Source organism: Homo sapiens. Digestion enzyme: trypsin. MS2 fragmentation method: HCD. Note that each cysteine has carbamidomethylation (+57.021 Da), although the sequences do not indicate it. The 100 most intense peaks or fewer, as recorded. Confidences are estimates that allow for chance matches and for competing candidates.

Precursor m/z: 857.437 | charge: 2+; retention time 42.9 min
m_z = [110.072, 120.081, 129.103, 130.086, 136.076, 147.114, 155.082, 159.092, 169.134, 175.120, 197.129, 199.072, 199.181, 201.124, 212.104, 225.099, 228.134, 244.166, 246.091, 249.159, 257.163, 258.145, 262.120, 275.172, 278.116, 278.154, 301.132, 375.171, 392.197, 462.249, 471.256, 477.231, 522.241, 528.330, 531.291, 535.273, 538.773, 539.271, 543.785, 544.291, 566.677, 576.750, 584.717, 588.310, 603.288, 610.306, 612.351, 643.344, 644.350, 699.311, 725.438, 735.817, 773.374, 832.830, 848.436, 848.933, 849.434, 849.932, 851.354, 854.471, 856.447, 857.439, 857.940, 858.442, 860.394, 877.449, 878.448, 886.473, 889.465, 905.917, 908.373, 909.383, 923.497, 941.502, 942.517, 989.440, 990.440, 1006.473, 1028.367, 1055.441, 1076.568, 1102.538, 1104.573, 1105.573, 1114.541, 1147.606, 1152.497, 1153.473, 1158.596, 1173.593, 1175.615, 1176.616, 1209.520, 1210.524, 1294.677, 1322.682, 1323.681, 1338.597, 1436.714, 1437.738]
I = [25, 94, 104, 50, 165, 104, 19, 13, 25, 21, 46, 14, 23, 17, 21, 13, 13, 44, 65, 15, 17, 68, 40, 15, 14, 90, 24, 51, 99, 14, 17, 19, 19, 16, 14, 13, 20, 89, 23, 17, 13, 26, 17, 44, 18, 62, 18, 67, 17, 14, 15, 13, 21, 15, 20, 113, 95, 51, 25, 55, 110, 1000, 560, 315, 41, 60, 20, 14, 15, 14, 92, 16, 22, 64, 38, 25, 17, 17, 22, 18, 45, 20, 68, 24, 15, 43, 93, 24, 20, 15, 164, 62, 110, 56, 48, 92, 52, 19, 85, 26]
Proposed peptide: [Carbamyl]-IAAKNALESYAFNMK (0.99)
Molecular formula: C76H120N20O23S; Theoretical neutral mass: 1712.8556 Da; Explained intensity: 72%; Bond coverage: 10 of 14; Species: Homo sapiens
Matched peaks:
* 857.44 = precursor++
* 857.94 = precursor++ isotope
* 858.44 = precursor++ 2nd isotope
* 136.08 = imm. Y
* 1175.62 = b11
* 848.93 = precursor-NH3++
* 129.10 = a1
* 147.11 = y1
* 392.20 = y3
* 849.43 = precursor-NH3++ isotope
* 120.08 = imm. F
* 1322.68 = b12
* 278.15 = y2
* 539.27 = y4
* 1436.71 = b13
* 1104.57 = b10
* 246.09 = internal NM
* 941.50 = b9
* 610.31 = y5
* 1176.62 = b11 isotope
* 854.47 = b8
* 1323.68 = b12 isotope
* 849.93 = precursor-NH3++ 2nd isotope
* 375.17 = y3-NH3
* 130.09 = y1-NH3
* 1294.68 = a12
* 588.31 = b11++
* 860.39 = y7
* 262.12 = internal FN
* 989.44 = y8
* 1105.57 = b10 isotope
* 543.79 = b10-H2O++
* 923.50 = b9-H2O
* 773.37 = y6
* 1102.54 = y9
* 1158.60 = b11-NH3
* 848.44 = precursor-H2O++
* 522.24 = y4-NH3
* 612.35 = b6
* 990.44 = y8 isotope
* 471.26 = b9++
* 544.29 = b10-H2O++ isotope
* 725.44 = b7
* 462.25 = b9-H2O++
* 228.13 = b2